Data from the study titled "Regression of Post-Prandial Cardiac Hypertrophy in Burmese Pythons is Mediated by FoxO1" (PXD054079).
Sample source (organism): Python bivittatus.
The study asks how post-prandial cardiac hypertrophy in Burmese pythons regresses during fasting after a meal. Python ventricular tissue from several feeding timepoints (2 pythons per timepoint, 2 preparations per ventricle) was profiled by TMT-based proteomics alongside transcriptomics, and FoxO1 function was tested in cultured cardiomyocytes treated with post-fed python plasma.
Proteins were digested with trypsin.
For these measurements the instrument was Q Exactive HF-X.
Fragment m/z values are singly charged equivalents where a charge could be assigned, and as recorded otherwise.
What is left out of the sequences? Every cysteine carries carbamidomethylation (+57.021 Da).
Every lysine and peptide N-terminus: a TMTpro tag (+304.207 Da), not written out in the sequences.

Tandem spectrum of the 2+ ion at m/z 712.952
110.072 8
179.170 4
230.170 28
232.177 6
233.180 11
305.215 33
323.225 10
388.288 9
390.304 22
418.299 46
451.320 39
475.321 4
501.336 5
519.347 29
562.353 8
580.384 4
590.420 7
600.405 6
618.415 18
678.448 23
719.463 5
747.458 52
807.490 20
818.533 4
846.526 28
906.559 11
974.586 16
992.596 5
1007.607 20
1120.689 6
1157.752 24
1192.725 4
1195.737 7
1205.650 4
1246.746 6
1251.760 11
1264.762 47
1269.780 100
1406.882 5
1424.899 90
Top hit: LTVEVQK (99%)
Modified residues: only the fixed ones
Elemental formula: C52[13C]14H115N11[15N]4O18
Theoretical neutral mass: 1423.8896 Da
Backbone bonds with an ion: 6 of 6
Precursor neutral mass: 1423.889 Da
Peak labels:
110.072 8 unassigned
179.170 4 unassigned
230.170 28 unassigned
232.177 6 unassigned
233.180 11 unassigned
305.215 33 tag ion
323.225 10 unassigned
388.288 9 unassigned
390.304 22 a1
418.299 46 b1
451.320 39 y1
475.321 4 unassigned
501.336 5 b2-H2O
519.347 29 b2
562.353 8 y2-NH3
580.384 4 unassigned
590.420 7 a3
600.405 6 b3-H2O
618.415 18 b3
678.448 23 y3
719.463 5 a4
747.458 52 b4
807.490 20 y4
818.533 4 a5
846.526 28 b5
906.559 11 y5
974.586 16 b6
992.596 5 unassigned
1007.607 20 y6
1120.689 6 unassigned
1157.752 24 unassigned
1192.725 4 unassigned
1195.737 7 unassigned
1205.650 4 unassigned
1246.746 6 unassigned
1251.760 11 unassigned
1264.762 47 unassigned
1269.780 100 unassigned
1406.882 5 unassigned
1424.899 90 precursor